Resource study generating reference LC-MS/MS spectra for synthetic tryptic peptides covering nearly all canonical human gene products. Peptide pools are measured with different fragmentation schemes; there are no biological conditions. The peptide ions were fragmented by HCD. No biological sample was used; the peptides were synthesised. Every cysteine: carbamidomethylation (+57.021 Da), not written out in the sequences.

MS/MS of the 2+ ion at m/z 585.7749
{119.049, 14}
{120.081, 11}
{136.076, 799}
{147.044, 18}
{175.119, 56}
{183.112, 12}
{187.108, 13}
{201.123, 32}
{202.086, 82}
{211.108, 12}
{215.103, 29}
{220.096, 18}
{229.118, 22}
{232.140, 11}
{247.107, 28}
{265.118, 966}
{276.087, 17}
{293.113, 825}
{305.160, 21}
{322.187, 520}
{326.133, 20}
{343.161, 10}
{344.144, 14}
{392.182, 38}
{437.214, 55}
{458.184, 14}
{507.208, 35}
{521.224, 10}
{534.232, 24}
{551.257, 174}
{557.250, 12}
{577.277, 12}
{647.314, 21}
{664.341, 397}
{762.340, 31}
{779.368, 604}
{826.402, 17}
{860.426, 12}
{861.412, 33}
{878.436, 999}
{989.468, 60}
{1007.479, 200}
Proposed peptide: YEVDLNDFR
Reliability: high
Mods: none | Molecular formula: C52H75N13O18 | Theoretical neutral mass: 1169.5353 Da | Precursor mass error: -0.0 ppm | Intensity explained: 96% | Measured neutral mass: 1169.535 Da | Order not shown by the fragments: none
Marked peaks:
{119.049, 14} "unassigned"
{120.081, 11} "Imm-F"
{136.076, 799} "Imm-Y"
{147.044, 18} "unassigned"
{175.119, 56} "y1+"
{183.112, 12} "unassigned"
{187.108, 13} "VD-CO internal"
{201.123, 32} "EV-CO internal"
{202.086, 82} "unassigned"
{211.108, 12} "EV-H2O internal"
{215.103, 29} "VD internal"
{220.096, 18} "unassigned"
{229.118, 22} "EV internal"
{232.140, 11} "unassigned"
{247.107, 28} "unassigned"
{265.118, 966} "a2+"
{276.087, 17} "unassigned"
{293.113, 825} "b2+"
{305.160, 21} "y2-NH3+"
{322.187, 520} "y2+"
{326.133, 20} "EVD-H2O internal"
{343.161, 10} "DLN internal"
{344.144, 14} "EVD internal"
{392.182, 38} "b3+"
{437.214, 55} "y3+"
{458.184, 14} "DLND internal"
{507.208, 35} "b4+"
{521.224, 10} "unassigned"
{534.232, 24} "y4-NH3+"
{551.257, 174} "y4+"
{557.250, 12} "unassigned"
{577.277, 12} "unassigned"
{647.314, 21} "y5-NH3+"
{664.341, 397} "y5+"
{762.340, 31} "y6-NH3+"
{779.368, 604} "y6+"
{826.402, 17} "unassigned"
{860.426, 12} "y7-H2O+"
{861.412, 33} "y7-NH3+"
{878.436, 999} "y7+"
{989.468, 60} "y8-H2O+"
{1007.479, 200} "y8+"